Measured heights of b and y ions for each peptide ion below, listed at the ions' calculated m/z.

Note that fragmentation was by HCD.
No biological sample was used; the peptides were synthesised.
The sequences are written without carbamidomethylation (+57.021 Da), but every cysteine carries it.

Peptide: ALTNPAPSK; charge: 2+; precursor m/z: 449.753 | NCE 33
BEGIN PEAKS
- 147.113 (10) = y1,
- 185.128 (31) = b2,
- 234.145 (9) = y2,
- 250.147 (8) = y5 2+,
- 286.176 (6) = b3,
- 307.169 (2) = y6 2+,
- 331.198 (100) = y3,
- 402.235 (11) = y4,
- 499.287 (73) = y5,
- 613.330 (16) = y6,
- 714.378 (37) = y7,
- 827.462 (2) = y8
END PEAKS

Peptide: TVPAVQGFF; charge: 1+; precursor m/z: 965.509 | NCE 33
BEGIN PEAKS
- 166.086 (17) = y1,
- 201.123 (13) = b2,
- 313.155 (15) = y2,
- 369.213 (22) = b4,
- 468.282 (9) = b5,
- 498.235 (34) = y4,
- 596.340 (5) = b6,
- 597.303 (9) = y5,
- 765.393 (100) = y7
END PEAKS

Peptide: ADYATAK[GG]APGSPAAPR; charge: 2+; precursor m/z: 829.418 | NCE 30
BEGIN PEAKS
- 272.172 (6) = y2,
- 343.209 (2) = y3,
- 350.135 (14) = b3,
- 421.172 (7) = b4,
- 511.299 (14) = y5,
- 522.219 (7) = b5,
- 533.294 (3) = y10 2+,
- 568.812 (1) = y11 2+,
- 593.257 (7) = b6,
- 598.331 (2) = y6,
- 619.336 (3) = y12 2+,
- 654.855 (2) = y13 2+,
- 655.352 (3) = y7,
- 736.386 (2) = y14 2+,
- 752.405 (100) = y8,
- 823.442 (58) = y9,
- 835.394 (8) = b7,
- 906.432 (10) = b8,
- 1065.580 (27) = y10,
- 1136.617 (19) = y11,
- 1147.538 (3) = b11,
- 1237.665 (14) = y12,
- 1308.702 (3) = y13
END PEAKS

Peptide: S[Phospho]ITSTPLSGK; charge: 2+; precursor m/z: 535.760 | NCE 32
BEGIN PEAKS
- 147.113 (100) = y1,
- 204.134 (28) = y2,
- 281.090 (7) = b2,
- 291.166 (46) = y3,
- 382.137 (5) = b3,
- 404.250 (8) = y4,
- 501.303 (74) = y5,
- 602.351 (36) = y6,
- 689.383 (30) = y7,
- 790.430 (57) = y8
END PEAKS

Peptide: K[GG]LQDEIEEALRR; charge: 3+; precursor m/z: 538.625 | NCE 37
BEGIN PEAKS
- 175.119 (17) = y1,
- 258.174 (6) = y4 2+,
- 322.696 (7) = y5 2+,
- 356.229 (4) = b2,
- 387.217 (4) = y6 2+,
- 443.759 (13) = y7 2+,
- 484.288 (2) = b3,
- 508.280 (34) = y8 2+,
- 515.341 (4) = y4,
- 565.794 (35) = y9 2+,
- 599.315 (2) = b4,
- 629.823 (100) = y10 2+,
- 644.384 (5) = y5,
- 686.365 (85) = y11 2+,
- 720.378 (1) = b11 2+,
- 728.357 (2) = b5,
- 773.426 (4) = y6,
- 841.441 (1) = b6,
- 886.510 (1) = y7,
- 1015.553 (1) = y8,
- 1130.580 (1) = y9
END PEAKS

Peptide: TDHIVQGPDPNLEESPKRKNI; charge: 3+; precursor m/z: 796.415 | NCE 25
BEGIN PEAKS
- 354.141 (61) = b3,
- 421.764 (6) = y7 2+,
- 467.225 (56) = b4,
- 566.293 (39) = b5,
- 694.352 (28) = b6,
- 712.896 (89) = y12 2+,
- 751.373 (11) = b7,
- 818.936 (33) = y14 2+,
- 842.521 (6) = y7,
- 847.447 (89) = y15 2+,
- 848.426 (11) = b8,
- 911.476 (50) = y16 2+,
- 961.010 (100) = y17 2+,
- 963.453 (22) = b9,
- 971.563 (6) = y8,
- 1017.553 (28) = y18 2+,
- 1100.606 (6) = y9,
- 1424.786 (6) = y12
END PEAKS

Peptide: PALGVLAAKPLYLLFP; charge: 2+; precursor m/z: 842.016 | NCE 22
BEGIN PEAKS
- 116.071 (10) = y1,
- 169.097 (3) = b2,
- 263.139 (44) = y2,
- 282.181 (6) = b3,
- 339.203 (4) = b4,
- 376.223 (3) = y3,
- 438.271 (21) = b5,
- 489.307 (2) = y4,
- 551.355 (22) = b6,
- 597.866 (3) = b12 2+,
- 622.392 (19) = b7,
- 654.408 (33) = b13 2+,
- 693.429 (33) = b8,
- 710.950 (86) = b14 2+,
- 765.455 (2) = y6,
- 784.484 (100) = b15 2+,
- 821.524 (8) = b9,
- 862.507 (3) = y7,
- 918.577 (3) = b10,
- 990.602 (3) = y8,
- 1031.661 (2) = b11,
- 1061.639 (3) = y9,
- 1132.677 (5) = y10,
- 1194.724 (5) = b12,
- 1245.760 (5) = y11,
- 1307.809 (8) = b13,
- 1420.893 (26) = b14,
- 1567.961 (3) = b15
END PEAKS

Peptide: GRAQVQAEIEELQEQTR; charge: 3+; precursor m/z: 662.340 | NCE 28
BEGIN PEAKS
- 175.119 (12) = y1,
- 256.651 (3) = b5 2+,
- 276.167 (17) = y2,
- 320.680 (8) = b6 2+,
- 331.167 (4) = y5 2+,
- 356.198 (16) = b7 2+,
- 387.709 (6) = y6 2+,
- 404.225 (26) = y3,
- 413.226 (8) = b4,
- 420.720 (25) = b8 2+,
- 477.262 (10) = b9 2+,
- 512.294 (16) = b5,
- 516.751 (2) = y8 2+,
- 533.268 (55) = y4,
- 541.783 (16) = b10 2+,
- 573.293 (2) = y9 2+,
- 606.304 (15) = b11 2+,
- 640.353 (28) = b6,
- 661.326 (82) = y5,
- 662.846 (28) = b12 2+,
- 711.390 (24) = b7,
- 774.410 (47) = y6,
- 791.397 (3) = b14 2+,
- 840.432 (100) = b8,
- 855.426 (2) = b15 2+,
- 886.445 (7) = y15 2+,
- 903.453 (48) = y7,
- 953.516 (29) = b9,
- 1032.496 (61) = y8,
- 1082.559 (17) = b10,
- 1145.580 (18) = y9,
- 1211.601 (23) = b11,
- 1274.622 (5) = y10,
- 1324.686 (7) = b12,
- 1345.659 (3) = y11
END PEAKS

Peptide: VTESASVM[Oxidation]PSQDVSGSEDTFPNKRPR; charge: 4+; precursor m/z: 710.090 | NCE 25
BEGIN PEAKS
- 201.123 (29) = b2,
- 330.166 (3) = b3,
- 417.198 (4) = b4,
- 488.235 (7) = b5,
- 497.583 (3) = y13 3+,
- 508.293 (6) = y8 2+,
- 530.606 (2) = y14 3+,
- 565.807 (3) = y9 2+,
- 575.267 (6) = b6,
- 611.634 (3) = y16 3+,
- 630.328 (3) = y10 2+,
- 672.996 (71) = y18 3+,
- 673.844 (6) = y11 2+,
- 674.336 (17) = b7,
- 702.355 (29) = y12 2+,
- 722.008 (39) = y19 3+,
- 745.871 (82) = y13 2+,
- 755.031 (2) = y20 3+,
- 784.041 (5) = y21 3+,
- 795.405 (24) = y14 2+,
- 807.720 (6) = y22 3+,
- 821.371 (16) = b8,
- 836.731 (6) = y23 3+,
- 852.919 (41) = y15 2+,
- 879.745 (14) = y24 3+,
- 913.428 (5) = y25 3+,
- 916.948 (36) = y16 2+,
- 960.464 (9) = y17 2+,
- 1005.456 (1) = b10,
- 1008.990 (100) = y18 2+,
- 1015.580 (1) = y8,
- 1082.508 (11) = y19 2+,
- 1132.042 (2) = y20 2+,
- 1133.514 (2) = b11,
- 1175.558 (1) = y21 2+,
- 1248.541 (3) = b12
END PEAKS

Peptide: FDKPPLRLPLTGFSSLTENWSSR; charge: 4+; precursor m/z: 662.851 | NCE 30
BEGIN PEAKS
- 175.119 (15) = y1,
- 262.151 (16) = y2,
- 263.103 (9) = b2,
- 325.156 (5) = y5 2+,
- 349.183 (65) = y3,
- 391.198 (13) = b3,
- 440.201 (11) = y7 2+,
- 484.290 (4) = b8 2+,
- 488.250 (7) = b4,
- 494.954 (4) = b13 3+,
- 496.743 (7) = y8 2+,
- 532.816 (4) = b9 2+,
- 535.262 (55) = y4,
- 589.358 (13) = b10 2+,
- 624.352 (11) = b17 3+,
- 639.882 (11) = b11 2+,
- 649.305 (100) = y5,
- 668.393 (67) = b12 2+,
- 698.387 (4) = b6,
- 741.927 (35) = b13 2+,
- 778.348 (67) = y6,
- 785.443 (29) = b14 2+,
- 796.418 (4) = b21 3+,
- 825.429 (4) = b22 3+,
- 828.959 (38) = b15 2+,
- 834.443 (5) = y22 3+,
- 854.488 (7) = b7,
- 879.396 (98) = y7,
- 885.501 (16) = b16 2+,
- 936.025 (7) = b17 2+,
- 992.480 (13) = y8,
- 1000.546 (7) = b18 2+,
- 1057.568 (7) = b19 2+,
- 1079.512 (7) = y9,
- 1166.544 (4) = y10
END PEAKS

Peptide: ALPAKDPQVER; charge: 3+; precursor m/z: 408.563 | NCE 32
BEGIN PEAKS
- 175.119 (12) = y1,
- 185.128 (12) = b2,
- 304.162 (10) = y2,
- 314.674 (16) = y5 2+,
- 403.230 (23) = y3,
- 436.235 (13) = y7 2+,
- 471.754 (17) = y8 2+,
- 520.280 (15) = y9 2+,
- 531.289 (6) = y4,
- 628.341 (100) = y5,
- 743.368 (21) = y6,
- 871.463 (8) = y7,
- 942.500 (7) = y8
END PEAKS